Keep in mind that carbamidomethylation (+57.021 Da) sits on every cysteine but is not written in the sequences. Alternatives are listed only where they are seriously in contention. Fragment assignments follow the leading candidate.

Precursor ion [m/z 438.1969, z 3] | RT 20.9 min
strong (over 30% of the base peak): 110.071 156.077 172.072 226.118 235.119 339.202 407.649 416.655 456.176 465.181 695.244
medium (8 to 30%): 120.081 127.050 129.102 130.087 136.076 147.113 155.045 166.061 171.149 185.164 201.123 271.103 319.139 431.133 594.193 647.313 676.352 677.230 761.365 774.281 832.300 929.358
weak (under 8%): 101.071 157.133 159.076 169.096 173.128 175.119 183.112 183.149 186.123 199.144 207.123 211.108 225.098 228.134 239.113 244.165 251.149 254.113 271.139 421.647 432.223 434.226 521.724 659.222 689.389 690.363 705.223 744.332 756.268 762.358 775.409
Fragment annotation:
  156.077 y1
  271.103 y2
  431.133 y3
  594.193 y4
  695.244 y5
  832.300 y6
  416.655 y6(2+)
  929.358 y7
  465.181 y7(2+)
  172.072 b2
  271.139 b3
  127.050 y2-18(2+)
  677.230 y5-18
  407.649 y6-18(2+)
  456.176 y7-18(2+)
  155.045 b2-17
  254.113 b3-17
  207.123 int(PH-28)
  235.119 int(PH)
  239.113 int(HT)
  774.281 int(PHTYCD)
  110.071 H immonium
  136.076 Y immonium
Likeliest peptide: GNVIPHTYCDH, probability 99%
Modifications: only the fixed ones | Chemical formula: C56H81N17O18S | Calculated monoisotopic mass: 1311.5666 Da | Error: +1.7 ppm | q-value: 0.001 | Residues the ladder does not order: G1-N2

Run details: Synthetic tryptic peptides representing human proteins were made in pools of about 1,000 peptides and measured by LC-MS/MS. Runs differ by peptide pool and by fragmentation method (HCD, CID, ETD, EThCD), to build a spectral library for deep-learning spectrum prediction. The sample: run type: standard; material: synthetic tryptic peptide pool. Instrument: Orbitrap Fusion ETD; fragmentation: HCD. Sample: chemically synthesised peptides.